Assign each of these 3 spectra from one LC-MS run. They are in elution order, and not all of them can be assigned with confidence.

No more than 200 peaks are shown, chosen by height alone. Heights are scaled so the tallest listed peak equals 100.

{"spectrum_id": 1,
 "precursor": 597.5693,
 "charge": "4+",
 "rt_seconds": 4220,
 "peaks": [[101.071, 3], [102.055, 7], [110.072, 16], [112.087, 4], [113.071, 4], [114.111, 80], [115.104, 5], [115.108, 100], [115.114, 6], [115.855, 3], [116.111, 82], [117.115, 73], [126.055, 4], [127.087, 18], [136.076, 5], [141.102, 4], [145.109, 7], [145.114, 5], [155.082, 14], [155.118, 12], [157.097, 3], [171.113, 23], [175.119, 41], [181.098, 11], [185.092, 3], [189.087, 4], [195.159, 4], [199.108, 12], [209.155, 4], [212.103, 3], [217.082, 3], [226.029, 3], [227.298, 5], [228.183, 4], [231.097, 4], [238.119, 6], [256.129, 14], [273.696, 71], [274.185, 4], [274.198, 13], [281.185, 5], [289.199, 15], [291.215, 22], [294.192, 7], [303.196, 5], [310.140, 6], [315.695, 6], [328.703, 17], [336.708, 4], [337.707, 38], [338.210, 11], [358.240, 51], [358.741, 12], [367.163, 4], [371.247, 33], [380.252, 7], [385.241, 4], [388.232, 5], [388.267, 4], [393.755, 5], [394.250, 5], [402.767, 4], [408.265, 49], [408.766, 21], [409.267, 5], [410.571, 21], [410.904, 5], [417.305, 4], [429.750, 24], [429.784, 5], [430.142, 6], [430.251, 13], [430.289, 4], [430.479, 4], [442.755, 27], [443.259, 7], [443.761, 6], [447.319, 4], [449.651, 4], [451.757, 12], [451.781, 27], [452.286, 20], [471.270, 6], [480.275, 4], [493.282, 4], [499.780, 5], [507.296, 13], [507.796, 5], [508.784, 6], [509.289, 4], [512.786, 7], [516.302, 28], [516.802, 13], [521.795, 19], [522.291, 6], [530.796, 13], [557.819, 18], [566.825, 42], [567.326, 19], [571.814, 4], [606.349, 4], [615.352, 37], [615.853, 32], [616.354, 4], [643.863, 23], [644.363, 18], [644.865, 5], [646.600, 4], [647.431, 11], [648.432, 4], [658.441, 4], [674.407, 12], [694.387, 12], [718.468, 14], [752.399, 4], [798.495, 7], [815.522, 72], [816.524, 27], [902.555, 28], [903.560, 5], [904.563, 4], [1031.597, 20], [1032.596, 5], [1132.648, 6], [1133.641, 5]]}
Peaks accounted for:
* 175.119 = y1 +R
* 447.319 = y2 +K[+144.1021]
* 647.431 = y4 +SL
* 718.468 = y5 +A
* 815.522 = y6 +P
* 408.265 = y6²⁺
* 902.555 = y7 +S
* 451.781 = y7²⁺
* 1031.597 = y8 +E
* 516.302 = y8²⁺
* 1132.648 = y9 +T
* 566.825 = y9²⁺
* 615.352 = y10²⁺ +P
* 410.571 = y10³⁺
* 643.863 = y11²⁺ +G
* 694.387 = y12²⁺ +T
* 417.305 = b1 +[+144.1021]-K[+144.1021]
* 209.155 = b1²⁺
* 303.196 = b3²⁺ +ST
* 798.495 = y6-NH3
* 507.296 = y8-H2O²⁺
* 557.819 = y9-H2O²⁺
* 606.349 = y10-H2O²⁺
* 294.192 = b3-H2O²⁺
* 674.407 = b4-H3PO4
* 337.707 = b4-H3PO4²⁺
* 394.250 = b5-H3PO4²⁺
* 530.796 = b8-H3PO4²⁺
* 127.087 = internal GP-CO
* 155.082 = internal GP
* 157.097 = internal SP-CO
* 171.113 = internal PT-CO
* 181.098 = internal PT-H2O
* 185.092 = internal SP
* 189.087 = internal ST
* 199.108 = internal PT
* 217.082 = internal DT
* 231.097 = internal TE
* 238.119 = internal TGP-H2O
* 256.129 = internal TGP
* 102.055 = imm E
* 112.087 = imm R-NH3
* 145.109 = intact tag
* 114.111 = tag reporter
* 115.104 = tag reporter
* 115.108 = tag reporter
* 115.114 = tag reporter
* 116.111 = tag reporter
* 117.115 = tag reporter
* 338.210 = b4-H3PO4²⁺+i
* 408.766 = y6²⁺+i
* 409.267 = y6²⁺+2i
* 410.904 = y10³⁺+i
* 452.286 = y7²⁺+i
* 507.796 = y8-H2O²⁺+i
* 516.802 = y8²⁺+i
* 567.326 = y9²⁺+i
* 615.853 = y10²⁺+i
* 616.354 = y10²⁺+2i
* 644.363 = y11²⁺+i
* 644.865 = y11²⁺+2i
* 648.432 = y4+i
* 816.524 = y6+i
* 903.560 = y7+i
* 904.563 = y7+2i
* 1032.596 = y8+i
* 1133.641 = y9+i
Best candidate: [+144.1021]-K[+144.1021]STS[+79.9663]IDTGPTESPASLK[+144.1021]R
Est. probability: 0.45
Runners-up: [+144.1021]-K[+144.1021]ST[+79.9663]SIDTGPTESPASLK[+144.1021]R 0.30; [+144.1021]-K[+144.1021]S[+79.9663]TSIDTGPTESPASLK[+144.1021]R 0.25
Too few site-determining ions to place the modification firmly.
Protein match: Intersectin-1 (Itsn1, Q9Z0R4)

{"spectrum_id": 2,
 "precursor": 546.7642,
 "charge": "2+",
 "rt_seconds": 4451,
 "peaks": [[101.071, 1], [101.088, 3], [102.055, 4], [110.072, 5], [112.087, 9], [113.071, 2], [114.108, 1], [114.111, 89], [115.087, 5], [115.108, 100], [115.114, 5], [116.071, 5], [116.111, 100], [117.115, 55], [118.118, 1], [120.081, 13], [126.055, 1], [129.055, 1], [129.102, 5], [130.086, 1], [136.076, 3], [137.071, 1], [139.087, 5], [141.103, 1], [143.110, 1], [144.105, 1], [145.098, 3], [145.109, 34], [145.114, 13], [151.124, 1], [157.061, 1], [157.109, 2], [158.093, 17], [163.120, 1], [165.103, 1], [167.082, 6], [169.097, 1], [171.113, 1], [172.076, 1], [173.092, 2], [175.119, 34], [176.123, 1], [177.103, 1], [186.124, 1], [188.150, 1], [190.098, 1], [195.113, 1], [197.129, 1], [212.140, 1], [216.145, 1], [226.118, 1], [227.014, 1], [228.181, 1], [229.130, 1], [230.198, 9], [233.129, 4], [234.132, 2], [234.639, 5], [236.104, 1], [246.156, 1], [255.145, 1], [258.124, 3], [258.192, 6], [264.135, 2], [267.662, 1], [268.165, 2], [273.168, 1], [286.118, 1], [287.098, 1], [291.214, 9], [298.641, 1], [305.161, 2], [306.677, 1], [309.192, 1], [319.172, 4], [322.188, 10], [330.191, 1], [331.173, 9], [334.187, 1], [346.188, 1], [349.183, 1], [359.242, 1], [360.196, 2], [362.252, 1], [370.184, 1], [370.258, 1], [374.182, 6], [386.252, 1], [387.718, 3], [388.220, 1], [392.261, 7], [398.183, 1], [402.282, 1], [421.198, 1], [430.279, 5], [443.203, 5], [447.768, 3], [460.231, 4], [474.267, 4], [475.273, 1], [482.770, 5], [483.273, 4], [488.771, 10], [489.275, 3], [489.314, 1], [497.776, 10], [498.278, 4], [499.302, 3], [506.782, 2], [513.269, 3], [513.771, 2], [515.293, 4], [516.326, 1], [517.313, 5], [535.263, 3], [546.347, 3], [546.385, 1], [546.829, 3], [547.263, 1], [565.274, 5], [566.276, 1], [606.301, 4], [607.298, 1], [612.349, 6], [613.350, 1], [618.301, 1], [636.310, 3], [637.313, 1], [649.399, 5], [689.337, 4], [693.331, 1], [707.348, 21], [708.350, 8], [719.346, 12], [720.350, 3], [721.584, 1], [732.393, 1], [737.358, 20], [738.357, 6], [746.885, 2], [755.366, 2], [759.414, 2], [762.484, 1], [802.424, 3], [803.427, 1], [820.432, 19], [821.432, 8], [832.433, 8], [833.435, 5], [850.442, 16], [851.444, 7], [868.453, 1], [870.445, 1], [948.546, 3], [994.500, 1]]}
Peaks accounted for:
* 175.119 = y1 +R
* 322.188 = y2 +F
* 258.192 = b1 +[+144.1021]-I
* 359.242 = b2 +T
* 430.279 = b3 +A
* 517.313 = b4 +S
* 157.109 = y1-H2O
* 158.093 = y1-NH3
* 305.161 = y2-NH3
* 565.274 = y5-H3PO4
* 636.310 = y6-H3PO4
* 737.358 = y7-H3PO4
* 499.302 = b4-H2O
* 820.432 = b7-H3PO4
* 230.198 = a1
* 402.282 = a3
* 489.314 = a4
* 497.776 = p-H3PO4²⁺
* 112.087 = imm R-NH3
* 120.081 = imm F
* 145.109 = intact tag
* 114.108 = tag reporter
* 114.111 = tag reporter
* 115.108 = tag reporter
* 115.114 = tag reporter
* 116.111 = tag reporter
* 117.115 = tag reporter
* 118.118 = tag reporter+i
* 176.123 = y1+i
* 498.278 = p-H3PO4²⁺+i
* 566.276 = y5-H3PO4+i
* 637.313 = y6-H3PO4+i
* 738.357 = y7-H3PO4+i
* 821.432 = b7-H3PO4+i
Best candidate: [+144.1021]-ITASSS[+79.9663]FR
Est. probability: 0.80
Runners-up: [+144.1021]-ITASS[+79.9663]SFR 0.10; [+144.1021]-ITAS[+79.9663]SSFR 0.05
Too few site-determining ions to place the modification firmly.
Protein match: Endophilin-A2 (Sh3gl1, Q62419)

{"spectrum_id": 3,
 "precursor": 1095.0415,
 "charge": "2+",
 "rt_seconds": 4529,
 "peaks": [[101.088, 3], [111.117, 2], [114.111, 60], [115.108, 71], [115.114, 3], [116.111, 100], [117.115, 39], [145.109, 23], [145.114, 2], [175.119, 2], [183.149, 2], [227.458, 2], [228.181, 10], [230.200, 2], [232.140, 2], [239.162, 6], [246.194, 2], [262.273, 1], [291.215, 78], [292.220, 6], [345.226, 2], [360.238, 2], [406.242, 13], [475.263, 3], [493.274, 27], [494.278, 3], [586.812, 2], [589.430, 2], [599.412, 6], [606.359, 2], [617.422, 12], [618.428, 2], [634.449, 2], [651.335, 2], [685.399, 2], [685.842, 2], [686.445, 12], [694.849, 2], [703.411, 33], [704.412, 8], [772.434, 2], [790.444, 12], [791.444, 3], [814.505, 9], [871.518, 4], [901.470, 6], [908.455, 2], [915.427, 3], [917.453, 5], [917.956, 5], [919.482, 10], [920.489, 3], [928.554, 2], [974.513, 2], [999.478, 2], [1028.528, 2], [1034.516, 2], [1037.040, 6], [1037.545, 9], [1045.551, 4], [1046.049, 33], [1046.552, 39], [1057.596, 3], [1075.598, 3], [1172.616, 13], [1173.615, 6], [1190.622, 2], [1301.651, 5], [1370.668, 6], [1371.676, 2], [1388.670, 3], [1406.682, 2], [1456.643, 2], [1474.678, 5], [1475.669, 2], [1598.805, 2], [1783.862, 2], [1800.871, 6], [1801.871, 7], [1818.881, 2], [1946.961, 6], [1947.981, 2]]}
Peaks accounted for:
* 291.215 = y1 +K[+144.1021]
* 406.242 = y2 +D
* 493.274 = y3 +S
* 606.359 = y4 +L
* 703.411 = y5 +P
* 790.444 = y6 +S
* 919.482 = y7 +E
* 1034.516 = y8 +D
* 345.226 = b2 +[+144.1021]-LS
* 617.422 = b3 +K[+144.1021]
* 475.263 = y3-H2O
* 685.399 = y5-H2O
* 772.434 = y6-H2O
* 901.470 = y7-H2O
* 1474.678 = y13-H3PO4
* 917.453 = y15-H3PO4²⁺
* 599.412 = b3-H2O
* 686.445 = b4-H3PO4
* 814.505 = b5-H3PO4
* 871.518 = b6-H3PO4
* 928.554 = b7-H3PO4
* 1057.596 = b8-H3PO4
* 1172.616 = b9-H3PO4
* 586.812 = b9-H3PO4²⁺
* 1301.651 = b10-H3PO4
* 651.335 = b10-H3PO4²⁺
* 694.849 = b11-H3PO4²⁺
* 1800.871 = b15-H3PO4
* 230.200 = a1
* 589.430 = a3
* 1046.049 = p-H3PO4²⁺
* 360.238 = internal SK[+144.1021]
* 145.109 = intact tag
* 114.111 = tag reporter
* 115.108 = tag reporter
* 115.114 = tag reporter
* 116.111 = tag reporter
* 117.115 = tag reporter
* 292.220 = y1+i
* 494.278 = y3+i
* 618.428 = b3+i
* 704.412 = y5+i
* 791.444 = y6+i
* 917.956 = y15-H3PO4²⁺+i
* 920.489 = y7+i
* 1046.552 = p-H3PO4²⁺+i
* 1173.615 = b9-H3PO4+i
* 1801.871 = b15-H3PO4+i
Best candidate: [+144.1021]-LSK[+144.1021]S[+79.9663]QGGEDESPLSDK[+144.1021]
Est. probability: 0.99
Protein match: Repressor of RNA polymerase III transcription MAF1 homolog (Maf1, Q9D0U6)

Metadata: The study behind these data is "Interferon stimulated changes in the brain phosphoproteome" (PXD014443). Taxonomy: Mus musculus. Sample conditions: material: primary astrocytes; extract: singly phosphorylated peptides; fraction: 2. Proteolysis was carried out with trypsin. Note that the instrument was Q Exactive.